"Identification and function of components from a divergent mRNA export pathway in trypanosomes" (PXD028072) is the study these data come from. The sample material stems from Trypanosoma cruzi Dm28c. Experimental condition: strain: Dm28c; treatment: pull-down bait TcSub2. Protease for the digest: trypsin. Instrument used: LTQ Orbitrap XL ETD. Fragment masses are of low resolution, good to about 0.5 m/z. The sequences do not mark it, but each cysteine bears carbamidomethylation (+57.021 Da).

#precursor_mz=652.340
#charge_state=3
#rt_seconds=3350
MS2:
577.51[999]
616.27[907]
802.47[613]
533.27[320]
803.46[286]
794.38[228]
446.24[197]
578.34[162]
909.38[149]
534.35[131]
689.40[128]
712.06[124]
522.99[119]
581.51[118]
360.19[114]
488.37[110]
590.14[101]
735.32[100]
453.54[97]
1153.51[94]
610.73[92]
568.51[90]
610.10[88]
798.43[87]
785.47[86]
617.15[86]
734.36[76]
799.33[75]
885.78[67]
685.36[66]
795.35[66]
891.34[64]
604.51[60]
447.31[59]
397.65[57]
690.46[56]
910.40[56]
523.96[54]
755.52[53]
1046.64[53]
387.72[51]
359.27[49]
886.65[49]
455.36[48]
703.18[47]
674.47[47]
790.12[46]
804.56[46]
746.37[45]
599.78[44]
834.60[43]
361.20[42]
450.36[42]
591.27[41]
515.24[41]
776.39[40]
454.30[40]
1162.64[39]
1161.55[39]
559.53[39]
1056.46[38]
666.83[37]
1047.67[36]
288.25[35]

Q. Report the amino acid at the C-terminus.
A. Arginine (R)

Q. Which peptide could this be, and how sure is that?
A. KLFVSNLPFDCTSSALR, almost certain, 99%

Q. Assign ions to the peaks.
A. 577.51 y10^2 | 616.27 y6-H2O | 802.47 b7 | 533.27 y5 | 803.46 b7 M+1 | 794.38 y7 | 446.24 y4 | 909.38 y8 | 534.35 y5 M+1 | 689.40 b6 | 712.06 b12^2 | 581.51 b10^2 | 488.37 b4 | 1153.51 y10 | 785.47 b7-NH3 | 617.15 y6-H2O M+1 | 734.36 y13^2 | 795.35 y7 M+1 | 447.31 y4 M+1 | 397.65 y7^2 | 690.46 b6 M+1 | 910.40 y8 M+1 | 755.52 b13^2 | 1046.64 b9 | 359.27 y3 | 455.36 y8^2 | 834.60 b15^2 | 450.36 b8^2 | 776.39 y7-H2O | 1161.55 b10 | 1056.46 y9 | 1047.67 b9 M+1

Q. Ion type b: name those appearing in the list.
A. b4, b6, b7, b8, b9, b10, b12, b13 and b15.

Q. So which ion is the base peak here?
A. m/z 577.51 is identified as y10^2, representing the last 10 residues (PFDCTSSALR), charge 2+.

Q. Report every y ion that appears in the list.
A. y3, y4, y5, y7, y8, y9, y10 and y13.